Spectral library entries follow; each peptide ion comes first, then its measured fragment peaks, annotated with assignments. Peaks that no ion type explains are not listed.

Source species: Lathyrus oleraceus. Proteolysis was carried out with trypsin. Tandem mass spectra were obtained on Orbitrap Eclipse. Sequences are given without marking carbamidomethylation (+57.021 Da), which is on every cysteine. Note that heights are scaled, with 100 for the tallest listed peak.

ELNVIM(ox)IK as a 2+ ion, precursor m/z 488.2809
84.044 17 E-H2O immonium
84.081 8 K-NH3 immonium
86.096 29 L/I immonium
87.055 10 N immonium
102.055 8 a1
129.102 12 y1-H2O
130.086 10 y1-NH3
147.113 17 y1
186.124 24 internal-NV-CO
214.119 8 internal-NV
215.139 97 a2
225.124 23 b2-H2O
233.132 9 internal-IM(ox)-CO
243.134 10 b2
260.197 21 y2
261.127 17 internal-IM(ox)
327.203 8 internal-LNV
339.167 65 b3-H2O
343.235 18 y3-CH4SO
357.178 8 b3
360.196 8 internal-VIM(ox)
407.233 60 y3
438.236 10 b4-H2O
456.319 43 y4-CH4SO
474.239 12 internal-NVIM(ox)
520.317 100 y4
555.387 17 y5-CH4SO
619.385 33 y5
669.430 40 y6-CH4SO
716.401 14 y6-NH3
733.428 51 y6
ID confidence: 0.99